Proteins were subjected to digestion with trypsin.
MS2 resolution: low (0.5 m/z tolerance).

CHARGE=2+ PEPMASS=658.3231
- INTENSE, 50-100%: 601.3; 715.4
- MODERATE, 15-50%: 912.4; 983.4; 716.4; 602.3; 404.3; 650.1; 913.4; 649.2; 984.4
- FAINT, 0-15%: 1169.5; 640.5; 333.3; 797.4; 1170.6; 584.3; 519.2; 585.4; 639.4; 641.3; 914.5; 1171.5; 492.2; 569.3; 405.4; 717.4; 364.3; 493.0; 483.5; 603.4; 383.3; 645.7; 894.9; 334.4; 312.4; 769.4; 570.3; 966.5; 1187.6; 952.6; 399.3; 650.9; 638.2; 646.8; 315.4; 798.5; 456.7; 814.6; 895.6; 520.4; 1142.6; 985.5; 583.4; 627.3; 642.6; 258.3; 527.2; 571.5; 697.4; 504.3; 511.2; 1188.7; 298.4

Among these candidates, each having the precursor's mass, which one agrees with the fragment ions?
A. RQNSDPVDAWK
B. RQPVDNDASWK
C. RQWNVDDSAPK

Candidate A, RQNSDPVDAWK.

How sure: 99%
Peak annotations: 333.3 = y2; 404.3 = y3; 519.2 = y4; 715.4 = y6; 399.3 = b3; 601.3 = b5; 797.4 = b7; 912.4 = b8; 983.4 = b9; 1169.5 = b10; 697.4 = y6-H2O; 584.3 = b5-NH3; 966.5 = b9-NH3; 769.4 = a7; 649.2 = prec-H2O(2+); 405.4 = y3 iso1; 520.4 = y4 iso1; 602.3 = b5 iso1; 716.4 = y6 iso1; 798.5 = b7 iso1; 913.4 = b8 iso1; 984.4 = b9 iso1; 1170.6 = b10 iso1